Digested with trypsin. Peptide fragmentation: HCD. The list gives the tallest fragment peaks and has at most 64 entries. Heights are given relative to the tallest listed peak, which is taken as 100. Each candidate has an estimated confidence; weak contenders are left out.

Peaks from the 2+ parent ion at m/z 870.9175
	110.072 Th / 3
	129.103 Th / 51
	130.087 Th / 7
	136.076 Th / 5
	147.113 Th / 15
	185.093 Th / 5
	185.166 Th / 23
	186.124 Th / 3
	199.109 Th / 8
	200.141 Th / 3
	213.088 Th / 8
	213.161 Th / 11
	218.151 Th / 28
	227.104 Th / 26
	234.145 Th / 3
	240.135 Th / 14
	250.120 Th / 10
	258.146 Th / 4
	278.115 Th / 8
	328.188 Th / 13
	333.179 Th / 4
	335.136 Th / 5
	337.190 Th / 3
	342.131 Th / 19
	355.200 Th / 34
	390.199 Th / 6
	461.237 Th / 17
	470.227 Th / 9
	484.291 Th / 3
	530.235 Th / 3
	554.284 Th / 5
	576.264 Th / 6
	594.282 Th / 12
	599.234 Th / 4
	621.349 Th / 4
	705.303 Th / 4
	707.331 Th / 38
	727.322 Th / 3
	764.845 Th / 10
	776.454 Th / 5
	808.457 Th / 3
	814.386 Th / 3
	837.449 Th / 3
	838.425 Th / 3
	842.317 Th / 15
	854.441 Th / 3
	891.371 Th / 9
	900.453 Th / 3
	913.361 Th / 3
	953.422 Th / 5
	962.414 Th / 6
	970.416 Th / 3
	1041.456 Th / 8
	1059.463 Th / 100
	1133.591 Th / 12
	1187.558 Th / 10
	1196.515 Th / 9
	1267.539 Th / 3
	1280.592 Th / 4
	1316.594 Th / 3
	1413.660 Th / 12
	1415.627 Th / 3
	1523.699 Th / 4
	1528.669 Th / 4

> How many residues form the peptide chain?
17 residues.

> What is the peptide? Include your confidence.
IVDPEKPAGEEDAGDAK
Conf.: 99%

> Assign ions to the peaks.
129.103 y1-H2O+ | 130.087 y1-NH3+ | 147.113 y1+ | 185.093 internal DP-CO | 185.166 a2+ | 199.109 internal PE-CO | 200.141 y2-H2O+ | 213.088 internal DP | 213.161 b2+ | 218.151 y2+ | 227.104 internal PE | 240.135 internal EK-H2O | 258.146 internal EK | 328.188 b3+ | 333.179 y3+ | 337.190 internal PEK-H2O | 342.131 internal DPE | 355.200 internal PEK | 390.199 y4+ | 461.237 y5+ | 470.227 internal DPEK | 530.235 y11++ | 554.284 b5+ | 576.264 y6+ | 594.282 y12++ | 599.234 internal PAGEED | 705.303 y7+ | 707.331 y14++ | 764.845 y15++ | 814.386 y16++ | 891.371 y9+ | 962.414 y10+ | 1041.456 y11-H2O+ | 1059.463 y11+ | 1187.558 y12+ | 1316.594 y13+ | 1413.660 y14+ | 1523.699 b15+ | 1528.669 y15+

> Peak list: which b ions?
b2, b3, b5 and b15.

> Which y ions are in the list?
y1, y2, y3, y4, y5, y6, y7, y9, y10, y11, y12, y13, y14, y15 and y16.

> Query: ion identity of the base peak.
m/z: 1059.463 | Ion: y11+ | Description: the last 11 residues (PAGEEDAGDAK), charge 1+

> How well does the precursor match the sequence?
With a calculated m/z of 870.9180, the error comes to -0.5 ppm.